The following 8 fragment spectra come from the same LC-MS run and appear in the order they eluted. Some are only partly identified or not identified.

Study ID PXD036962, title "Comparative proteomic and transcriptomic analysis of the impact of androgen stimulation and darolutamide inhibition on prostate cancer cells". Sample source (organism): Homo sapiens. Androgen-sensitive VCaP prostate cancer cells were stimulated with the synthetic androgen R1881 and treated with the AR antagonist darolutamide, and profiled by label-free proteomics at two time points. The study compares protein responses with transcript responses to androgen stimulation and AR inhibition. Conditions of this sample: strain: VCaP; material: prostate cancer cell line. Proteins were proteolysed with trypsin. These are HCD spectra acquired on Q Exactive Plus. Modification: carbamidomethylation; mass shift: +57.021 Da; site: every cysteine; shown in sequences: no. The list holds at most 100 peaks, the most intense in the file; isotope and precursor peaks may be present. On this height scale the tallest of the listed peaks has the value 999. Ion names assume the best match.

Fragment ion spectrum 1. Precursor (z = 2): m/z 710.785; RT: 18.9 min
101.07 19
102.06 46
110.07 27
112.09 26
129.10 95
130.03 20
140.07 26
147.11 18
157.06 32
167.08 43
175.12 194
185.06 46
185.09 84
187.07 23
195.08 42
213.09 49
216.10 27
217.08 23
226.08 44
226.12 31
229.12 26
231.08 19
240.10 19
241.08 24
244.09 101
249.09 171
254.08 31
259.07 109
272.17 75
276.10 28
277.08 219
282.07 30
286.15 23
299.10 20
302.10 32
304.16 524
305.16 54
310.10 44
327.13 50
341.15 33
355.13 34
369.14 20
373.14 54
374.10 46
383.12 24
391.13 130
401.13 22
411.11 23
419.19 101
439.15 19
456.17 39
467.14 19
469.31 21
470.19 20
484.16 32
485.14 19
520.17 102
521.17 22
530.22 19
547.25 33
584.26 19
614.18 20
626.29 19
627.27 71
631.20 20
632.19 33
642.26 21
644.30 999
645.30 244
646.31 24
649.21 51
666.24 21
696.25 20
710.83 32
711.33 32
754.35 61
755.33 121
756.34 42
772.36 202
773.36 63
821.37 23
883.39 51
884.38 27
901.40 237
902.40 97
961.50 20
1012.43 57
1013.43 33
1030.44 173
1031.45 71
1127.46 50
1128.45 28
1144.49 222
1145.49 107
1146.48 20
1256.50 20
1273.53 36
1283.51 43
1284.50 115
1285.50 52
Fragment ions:
- 101.07: Q immonium
- 102.06: E immonium
- 112.09: R-NH3 immonium
- 175.12: y(1)
- 213.09: b(2)-CH4SO
- 216.10: EN-CO internal
- 226.08: EN-H2O internal
- 226.12: QP internal
- 244.09: EN internal
- 249.09: a(2)
- 259.07: b(2)-H2O
- 277.08: b(2)
- 286.15: y(2)-H2O
- 304.16: y(2)
- 305.16: y(2) M+1
- 327.13: b(3)-CH4SO
- 341.15: PQD internal
- 355.13: ENE-H2O internal
- 373.14: ENE internal
- 374.10: b(3)-NH3
- 391.13: b(3)
- 419.19: y(3)
- 456.17: b(4)-CH4SO
- 470.19: PQDE internal
- 520.17: b(4)
- 521.17: b(4) M+1
- 530.22: y(4)-NH3
- 547.25: y(4)
- 626.29: y(5)-H2O
- 627.27: y(5)-NH3
- 631.20: b(5)-H2O
- 632.19: b(5)-NH3
- 644.30: y(5)
- 645.30: y(5) M+1
- 646.31: y(5) M+2
- 649.21: b(5)
- 754.35: y(6)-H2O
- 755.33: y(6)-NH3
- 756.34: y(6)-NH3 M+1
- 772.36: y(6)
- 773.36: y(6) M+1
- 883.39: y(7)-H2O
- 884.38: y(7)-NH3
- 901.40: y(7)
- 902.40: y(7) M+1
- 1012.43: y(8)-H2O
- 1013.43: y(8)-H2O M+1
- 1030.44: y(8)
- 1031.45: y(8) M+1
- 1127.46: y(9)-NH3
- 1144.49: y(9)
- 1145.49: y(9) M+1
- 1256.50: y(10)-NH3
- 1273.53: y(10)
Interpretation: M(ox)ENEEQPQDER
Estimated confidence: 99%

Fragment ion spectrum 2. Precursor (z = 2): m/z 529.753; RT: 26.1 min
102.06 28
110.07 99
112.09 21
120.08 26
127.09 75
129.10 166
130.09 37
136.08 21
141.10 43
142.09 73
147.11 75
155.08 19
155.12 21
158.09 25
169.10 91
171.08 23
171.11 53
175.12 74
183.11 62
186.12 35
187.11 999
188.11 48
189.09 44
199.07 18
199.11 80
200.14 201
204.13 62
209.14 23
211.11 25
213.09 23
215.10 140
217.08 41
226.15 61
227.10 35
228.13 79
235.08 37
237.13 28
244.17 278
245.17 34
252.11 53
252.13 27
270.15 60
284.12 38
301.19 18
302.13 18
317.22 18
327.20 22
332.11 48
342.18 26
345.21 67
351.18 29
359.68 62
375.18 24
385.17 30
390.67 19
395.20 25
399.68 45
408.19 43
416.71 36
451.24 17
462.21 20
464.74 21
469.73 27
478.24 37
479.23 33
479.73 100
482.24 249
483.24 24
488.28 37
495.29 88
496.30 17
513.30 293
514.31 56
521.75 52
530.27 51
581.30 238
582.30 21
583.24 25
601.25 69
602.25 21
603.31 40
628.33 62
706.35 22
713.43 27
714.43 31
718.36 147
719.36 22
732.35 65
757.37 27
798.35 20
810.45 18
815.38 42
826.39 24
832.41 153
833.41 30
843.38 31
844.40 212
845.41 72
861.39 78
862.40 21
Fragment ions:
- 102.06: E immonium
- 129.10: y(1)-H2O
- 130.09: y(1)-NH3
- 147.11: y(1)
- 187.11: a(2)
- 188.11: a(2) M+1
- 215.10: b(2)
- 226.15: y(2)-H2O
- 244.17: y(2)
- 245.17: y(2) M+1
- 252.13: PAT-H2O internal
- 270.15: PAT internal
- 284.12: b(3)-H2O
- 302.13: b(3)
- 327.20: y(3)-H2O
- 332.11: SED internal
- 345.21: y(3)
- 385.17: DPAT internal
- 495.29: y(5)-H2O
- 496.30: y(5)-H2O M+1
- 513.30: y(5)
- 514.31: y(5) M+1
- 628.33: y(6)
- 757.37: y(7)
- 826.39: y(8)-H2O
- 844.40: y(8)
- 845.41: y(8) M+1
Interpretation: DVSEDPATPK
Estimated confidence: 99%
Likely interfering peptide: NLNHVSYGR, 2+, precursor 530.27. Ions: y(1) 175.12, b(2) 228.13, b(3) 342.18, y(3) 395.20, b(4) 479.23, y(4) 482.24, y(5) 581.30, y(6) 718.36, y(7) 832.41

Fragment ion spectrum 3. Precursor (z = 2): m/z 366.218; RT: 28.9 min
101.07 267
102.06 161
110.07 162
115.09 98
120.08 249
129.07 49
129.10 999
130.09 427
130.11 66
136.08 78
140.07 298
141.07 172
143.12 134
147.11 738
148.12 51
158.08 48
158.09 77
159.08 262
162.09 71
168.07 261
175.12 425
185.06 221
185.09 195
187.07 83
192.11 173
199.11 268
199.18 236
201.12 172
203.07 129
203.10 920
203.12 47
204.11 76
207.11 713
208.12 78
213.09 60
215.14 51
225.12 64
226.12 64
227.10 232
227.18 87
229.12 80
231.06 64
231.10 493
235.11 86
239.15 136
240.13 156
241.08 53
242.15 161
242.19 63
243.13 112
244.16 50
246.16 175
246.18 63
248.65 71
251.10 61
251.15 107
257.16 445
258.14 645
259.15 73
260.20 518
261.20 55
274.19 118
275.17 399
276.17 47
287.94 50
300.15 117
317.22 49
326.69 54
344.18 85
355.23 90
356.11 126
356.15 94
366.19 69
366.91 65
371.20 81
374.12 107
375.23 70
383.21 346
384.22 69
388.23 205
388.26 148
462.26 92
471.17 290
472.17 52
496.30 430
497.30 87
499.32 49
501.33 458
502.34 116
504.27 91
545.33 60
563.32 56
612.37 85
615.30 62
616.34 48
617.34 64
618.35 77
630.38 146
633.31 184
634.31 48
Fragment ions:
- 102.06: E immonium
- 129.10: y(1)-H2O
- 130.09: y(1)-NH3
- 130.11: y(1)-H2O M+1
- 143.12: a(2)
- 147.11: y(1)
- 148.12: y(1) M+1
- 240.13: b(3)-H2O
- 246.18: y(2)
- 258.14: b(3)
- 259.15: b(3) M+1
- 375.23: y(3)
- 618.35: y(6)
Interpretation: IGSVEVK
Estimated confidence: 60%
Runners-up: LGSVEVK (confidence 25%)
Mass alone cannot separate the I and L versions.

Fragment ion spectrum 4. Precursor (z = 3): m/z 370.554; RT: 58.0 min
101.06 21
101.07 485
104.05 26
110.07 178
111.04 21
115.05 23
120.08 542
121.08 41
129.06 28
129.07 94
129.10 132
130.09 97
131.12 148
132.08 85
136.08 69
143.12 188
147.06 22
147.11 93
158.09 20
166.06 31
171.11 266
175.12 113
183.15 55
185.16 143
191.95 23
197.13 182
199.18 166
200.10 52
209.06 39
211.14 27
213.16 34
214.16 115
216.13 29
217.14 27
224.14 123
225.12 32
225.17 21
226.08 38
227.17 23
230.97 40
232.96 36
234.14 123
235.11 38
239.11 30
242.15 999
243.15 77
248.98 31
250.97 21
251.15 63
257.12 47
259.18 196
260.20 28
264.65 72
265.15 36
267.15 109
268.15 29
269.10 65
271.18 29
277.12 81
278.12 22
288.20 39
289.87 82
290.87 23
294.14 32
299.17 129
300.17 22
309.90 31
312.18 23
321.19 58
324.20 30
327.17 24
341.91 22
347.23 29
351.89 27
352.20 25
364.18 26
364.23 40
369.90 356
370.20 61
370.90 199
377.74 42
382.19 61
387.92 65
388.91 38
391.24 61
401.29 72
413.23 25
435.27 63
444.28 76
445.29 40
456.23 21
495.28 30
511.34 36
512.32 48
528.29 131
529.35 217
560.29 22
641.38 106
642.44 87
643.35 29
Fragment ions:
- 101.07: Q immonium
- 104.05: M immonium
- 110.07: H immonium
- 129.10: y(1)-H2O
- 130.09: y(1)-NH3
- 147.11: y(1)
- 226.08: b(2)-NH3
- 260.20: y(2)
- 264.65: y(4) 2+
- 265.15: y(4) 2+ M+1
- 321.19: y(5) 2+
- 377.74: y(6) 2+
- 391.24: y(3)
- 528.29: y(4)
- 641.38: y(5)
Interpretation: NQLIIHMLK
Estimated confidence: 90%

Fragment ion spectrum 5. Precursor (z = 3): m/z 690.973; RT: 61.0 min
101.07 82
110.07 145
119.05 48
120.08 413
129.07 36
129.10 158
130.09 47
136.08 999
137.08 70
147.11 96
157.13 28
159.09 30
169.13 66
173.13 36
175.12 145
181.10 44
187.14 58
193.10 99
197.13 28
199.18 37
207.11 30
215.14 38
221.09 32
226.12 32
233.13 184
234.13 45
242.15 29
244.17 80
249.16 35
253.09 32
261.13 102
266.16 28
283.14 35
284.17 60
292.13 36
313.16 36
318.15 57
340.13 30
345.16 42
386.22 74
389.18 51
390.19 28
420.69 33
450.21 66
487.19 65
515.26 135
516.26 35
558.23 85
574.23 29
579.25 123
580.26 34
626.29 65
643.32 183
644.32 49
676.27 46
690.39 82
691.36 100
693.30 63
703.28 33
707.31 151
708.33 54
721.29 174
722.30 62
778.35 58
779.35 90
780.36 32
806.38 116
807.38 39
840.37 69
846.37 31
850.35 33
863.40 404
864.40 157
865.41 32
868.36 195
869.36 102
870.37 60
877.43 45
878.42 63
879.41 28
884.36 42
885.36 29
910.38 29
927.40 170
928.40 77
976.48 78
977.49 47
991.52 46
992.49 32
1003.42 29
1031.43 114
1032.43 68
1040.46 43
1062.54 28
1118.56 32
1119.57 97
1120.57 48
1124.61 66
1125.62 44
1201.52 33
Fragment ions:
- 101.07: Q immonium
- 110.07: H immonium
- 120.08: F immonium
- 136.08: Y immonium
- 137.08: Y immonium M+1
- 175.12: y(1)
- 193.10: GY-CO internal
- 207.11: a(2)
- 221.09: GY internal
- 253.09: HD internal
- 292.13: YQ internal
- 340.13: SHD internal
- 345.16: y(5)-H2O 2+
- 386.22: y(3)-CH4SO
- 450.21: y(3)
- 487.19: b(4)
- 515.26: y(4)-CH4SO
- 516.26: y(4)-CH4SO M+1
- 558.23: b(5)
- 579.25: y(4)
- 580.26: y(4) M+1
- 643.32: y(5)-CH4SO
- 644.32: y(5)-CH4SO M+1
- 693.30: a(6)
- 703.28: b(6)-H2O
- 707.31: y(5)
- 721.29: b(6)
- 722.30: b(6) M+1
- 806.38: y(6)-CH4SO
- 807.38: y(6)-CH4SO M+1
- 840.37: a(7)
- 850.35: b(7)-H2O
- 863.40: y(7)-CH4SO
- 864.40: y(7)-CH4SO M+1
- 865.41: y(7)-CH4SO M+2
- 868.36: b(7)
- 869.36: b(7) M+1
- 870.37: b(7) M+2
- 910.38: y(7)-NH3
- 927.40: y(7)
- 928.40: y(7) M+1
- 976.48: y(8)-CH4SO
- 977.49: y(8)-CH4SO M+1
- 1031.43: b(8)
- 1032.43: b(8) M+1
- 1201.52: b(10)
Interpretation: FSHDAYFYLGYQEQM(ox)R
Estimated confidence: 99%

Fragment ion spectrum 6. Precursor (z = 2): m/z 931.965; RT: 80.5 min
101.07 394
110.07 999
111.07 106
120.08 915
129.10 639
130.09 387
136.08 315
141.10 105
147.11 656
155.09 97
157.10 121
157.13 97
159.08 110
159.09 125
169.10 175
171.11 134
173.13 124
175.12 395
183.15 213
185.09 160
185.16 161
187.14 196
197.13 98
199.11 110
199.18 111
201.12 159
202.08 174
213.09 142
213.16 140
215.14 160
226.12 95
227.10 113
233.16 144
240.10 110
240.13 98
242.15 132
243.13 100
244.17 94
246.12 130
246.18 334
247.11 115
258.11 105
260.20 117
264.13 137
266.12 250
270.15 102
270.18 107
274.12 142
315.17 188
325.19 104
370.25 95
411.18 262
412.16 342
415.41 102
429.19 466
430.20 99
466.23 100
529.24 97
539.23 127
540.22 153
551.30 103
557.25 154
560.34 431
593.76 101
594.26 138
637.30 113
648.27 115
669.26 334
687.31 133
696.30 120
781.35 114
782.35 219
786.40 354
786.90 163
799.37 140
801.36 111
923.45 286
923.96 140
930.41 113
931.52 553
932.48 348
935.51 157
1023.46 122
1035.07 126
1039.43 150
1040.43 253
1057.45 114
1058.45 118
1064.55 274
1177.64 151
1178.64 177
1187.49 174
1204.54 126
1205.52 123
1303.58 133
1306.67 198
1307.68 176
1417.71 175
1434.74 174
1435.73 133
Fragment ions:
- 101.07: a(1)
- 110.07: H immonium
- 111.07: H immonium M+1
- 120.08: F immonium
- 129.10: y(1)-H2O
- 130.09: y(1)-NH3
- 136.08: Y immonium
- 147.11: y(1)
- 185.16: LV-CO internal
- 202.08: SN internal
- 213.16: LV internal
- 215.14: EI-CO internal
- 240.10: QE-H2O internal
- 243.13: EI internal
- 246.18: y(2)
- 258.11: QE internal
- 264.13: a(2)
- 266.12: HQ internal
- 274.12: b(2)-H2O
- 315.17: SNL internal
- 411.18: b(3)-H2O
- 412.16: b(3)-NH3
- 429.19: b(3)
- 529.24: b(8) 2+
- 539.23: b(4)-H2O
- 540.22: b(4)-NH3
- 557.25: b(4)
- 560.34: y(5)
- 593.76: b(9)-H2O 2+
- 594.26: b(9)-NH3 2+
- 669.26: b(5)-NH3
- 687.31: b(11)-NH3 2+
- 781.35: b(6)-H2O
- 782.35: b(6)-NH3
- 786.40: y(13) 2+
- 786.90: y(13) 2+ M+1
- 799.37: b(6)
- 923.45: prec-NH3 2+
- 923.96: prec-NH3 2+ M+1
- 935.51: y(8)
- 1039.43: b(8)-H2O
- 1040.43: b(8)-NH3
- 1057.45: b(8)
- 1058.45: b(8) M+1
- 1064.55: y(9)
- 1177.64: y(10)
- 1178.64: y(10) M+1
- 1187.49: b(9)-NH3
- 1204.54: b(9)
- 1303.58: b(10)
- 1306.67: y(11)
- 1307.68: y(11) M+1
- 1417.71: y(12)-NH3
- 1434.74: y(12)
Interpretation: QYHQEIEEFVSNLVK
Estimated confidence: 99%

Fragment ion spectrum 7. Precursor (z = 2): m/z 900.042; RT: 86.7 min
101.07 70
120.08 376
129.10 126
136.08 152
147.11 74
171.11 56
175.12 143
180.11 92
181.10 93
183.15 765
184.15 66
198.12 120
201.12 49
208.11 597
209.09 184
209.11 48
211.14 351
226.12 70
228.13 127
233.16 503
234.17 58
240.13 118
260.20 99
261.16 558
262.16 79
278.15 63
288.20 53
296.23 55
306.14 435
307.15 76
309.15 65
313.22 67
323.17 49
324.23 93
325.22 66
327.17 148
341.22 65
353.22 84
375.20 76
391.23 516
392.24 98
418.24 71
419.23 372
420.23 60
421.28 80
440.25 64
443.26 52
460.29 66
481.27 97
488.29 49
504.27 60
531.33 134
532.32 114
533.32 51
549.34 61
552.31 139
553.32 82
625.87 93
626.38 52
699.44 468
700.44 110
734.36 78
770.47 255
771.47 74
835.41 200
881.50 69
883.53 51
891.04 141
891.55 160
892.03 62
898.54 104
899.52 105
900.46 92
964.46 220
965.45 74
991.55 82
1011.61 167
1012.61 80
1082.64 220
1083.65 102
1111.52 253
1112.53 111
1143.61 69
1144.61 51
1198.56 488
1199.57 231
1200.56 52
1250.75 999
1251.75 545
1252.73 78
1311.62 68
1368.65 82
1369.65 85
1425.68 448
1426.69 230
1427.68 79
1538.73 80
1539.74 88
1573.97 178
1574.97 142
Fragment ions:
- 101.07: a(1)
- 129.10: y(1)-H2O
- 147.11: y(1)
- 198.12: a(2)
- 208.11: b(2)-H2O
- 209.09: b(2)-NH3
- 209.11: b(2)-H2O M+1
- 226.12: b(2)
- 240.13: PAA internal
- 260.20: y(2)
- 306.14: b(3)-NH3
- 307.15: b(3)-NH3 M+1
- 309.15: PTQ-H2O internal
- 323.17: b(3)
- 324.23: PLL internal
- 327.17: PTQ internal
- 353.22: LPAA internal
- 418.24: b(4)-H2O
- 419.23: b(4)-NH3
- 420.23: b(4)-NH3 M+1
- 421.28: PPLL internal
- 440.25: PTQI internal
- 481.27: PAALQ internal
- 531.33: b(5)-H2O
- 532.32: b(5)-NH3
- 533.32: b(5)-NH3 M+1
- 549.34: b(5)
- 552.31: PAALQA internal
- 625.87: y(12) 2+
- 626.38: y(12) 2+ M+1
- 699.44: y(6)
- 700.44: y(6) M+1
- 770.47: y(7)
- 771.47: y(7) M+1
- 881.50: y(8)-NH3
- 891.04: prec-H2O 2+
- 891.55: prec-H2O 2+ M+1
- 1011.61: y(9)
- 1012.61: y(9) M+1
- 1082.64: y(10)
- 1083.65: y(10) M+1
- 1250.75: y(12)
- 1251.75: y(12) M+1
- 1573.97: y(15)
- 1574.97: y(15) M+1
Interpretation: QPPLLPAALQAPTQILK
Estimated confidence: 99%

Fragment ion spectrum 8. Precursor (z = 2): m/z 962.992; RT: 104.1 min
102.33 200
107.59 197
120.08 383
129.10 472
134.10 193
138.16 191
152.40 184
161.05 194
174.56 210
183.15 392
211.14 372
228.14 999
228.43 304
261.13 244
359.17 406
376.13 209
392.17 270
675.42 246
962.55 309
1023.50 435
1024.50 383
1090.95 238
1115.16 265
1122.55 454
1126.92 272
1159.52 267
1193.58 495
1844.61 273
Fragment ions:
- 120.08: F immonium
- 129.10: y(1)-H2O
- 228.14: b(2)
- 359.17: b(3)
- 392.17: MIM(ox) internal
- 1023.50: y(9)
- 1122.55: y(10)
- 1193.58: y(11)
Interpretation: VQMIM(ox)LAVGEVEDSIFK
Estimated confidence: 90%